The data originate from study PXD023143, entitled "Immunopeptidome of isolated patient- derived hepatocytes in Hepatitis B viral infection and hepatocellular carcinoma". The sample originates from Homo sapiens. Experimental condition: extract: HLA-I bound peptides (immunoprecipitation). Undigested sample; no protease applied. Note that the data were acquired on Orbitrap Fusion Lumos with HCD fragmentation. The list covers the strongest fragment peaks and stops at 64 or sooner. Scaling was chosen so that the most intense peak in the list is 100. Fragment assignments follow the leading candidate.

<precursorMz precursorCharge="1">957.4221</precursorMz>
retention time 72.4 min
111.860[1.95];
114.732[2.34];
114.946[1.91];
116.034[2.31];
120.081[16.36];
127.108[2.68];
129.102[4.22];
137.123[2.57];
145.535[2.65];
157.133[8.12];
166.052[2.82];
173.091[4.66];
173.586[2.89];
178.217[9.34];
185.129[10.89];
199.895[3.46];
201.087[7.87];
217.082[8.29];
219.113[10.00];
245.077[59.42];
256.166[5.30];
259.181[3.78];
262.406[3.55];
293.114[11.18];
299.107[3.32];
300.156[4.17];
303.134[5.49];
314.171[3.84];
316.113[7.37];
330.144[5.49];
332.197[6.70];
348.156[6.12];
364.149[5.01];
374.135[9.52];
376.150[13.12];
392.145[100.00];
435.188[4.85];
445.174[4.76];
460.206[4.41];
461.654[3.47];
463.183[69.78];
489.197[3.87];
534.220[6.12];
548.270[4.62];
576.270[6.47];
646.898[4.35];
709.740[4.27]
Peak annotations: b3 392.145; b4 463.183; b2 245.077; Imm-F 120.081; y2-H2O 293.114; internal AI 185.129; internal FA 219.113; a2 217.082; internal AI-CO 157.133; internal AE 201.087; internal FAI 332.197; b5 576.270; internal EFA 348.156; internal EFA-H2O 330.144; internal AIA 256.166; a3 364.149; a4 435.188; b4-H2O 445.174; internal AE-CO 173.091; y5-H2O 548.270; internal IAE 314.171
Possible peptides:
1) DEFAIAEY 0.99
Error: +2.2 ppm
Matched intensity: 76%
From protein: Alpha-2-macroglobulin (A2M, P01023)
Residues: 1456-1463
Taxon: Homo sapiens